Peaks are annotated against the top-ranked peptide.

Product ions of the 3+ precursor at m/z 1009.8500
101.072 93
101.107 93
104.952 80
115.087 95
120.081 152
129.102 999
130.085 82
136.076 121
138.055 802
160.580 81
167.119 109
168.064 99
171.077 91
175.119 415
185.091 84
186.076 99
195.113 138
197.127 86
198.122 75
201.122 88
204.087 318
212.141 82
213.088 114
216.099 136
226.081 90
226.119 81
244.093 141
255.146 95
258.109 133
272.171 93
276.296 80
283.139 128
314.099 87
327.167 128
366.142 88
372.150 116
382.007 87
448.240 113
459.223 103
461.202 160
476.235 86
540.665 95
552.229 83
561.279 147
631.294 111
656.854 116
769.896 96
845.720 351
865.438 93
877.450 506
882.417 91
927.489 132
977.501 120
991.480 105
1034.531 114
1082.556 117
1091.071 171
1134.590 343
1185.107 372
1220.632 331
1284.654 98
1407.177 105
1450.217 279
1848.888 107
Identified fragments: 175.12 -> y1; 272.17 -> y2; 769.90 -> y18^2+; 877.45 -> y21^2+; 977.50 -> y23^2+; 1034.53 -> y24^2+; 1091.07 -> y25^2+; 1134.59 -> y26^2+; 1185.11 -> y27^2+; 1220.63 -> y28^2+; 1284.65 -> y29^2+; 459.22 -> b4; 255.15 -> y2-NH3; 1082.56 -> y25-NH3^2+; 198.12 -> b2-H2O; 101.11 -> a1; 216.10 -> internal-GGT; 372.15 -> internal-NEQ; 101.07 -> imm Q
Sequence: KSNEQATSLNTVGGTGGIGGVGGTGGVGNRAPR as its M+1 isotope, 75% / KSN[Deamidated]EQATSLNTVGGTGGIGGVGGTGGVGNRAPR, 10%
From protein: Multimerin-1 (MMRN1, Q13201) | Taxon: Homo sapiens

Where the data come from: Species of origin: Homo sapiens. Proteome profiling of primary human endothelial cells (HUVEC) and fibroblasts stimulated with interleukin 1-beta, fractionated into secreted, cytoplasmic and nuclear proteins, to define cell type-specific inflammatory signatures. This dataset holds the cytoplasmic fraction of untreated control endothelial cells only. Experimental condition: strain: HUVEC (primary human umbilical vein endothelial cells); material: endothelial cells; extract: cytoplasmic protein fraction; treatment: untreated control; method: Q Exactive, data-dependent acquisition, label-free. The digest was prepared with trypsin. The experiment used HCD for fragmentation.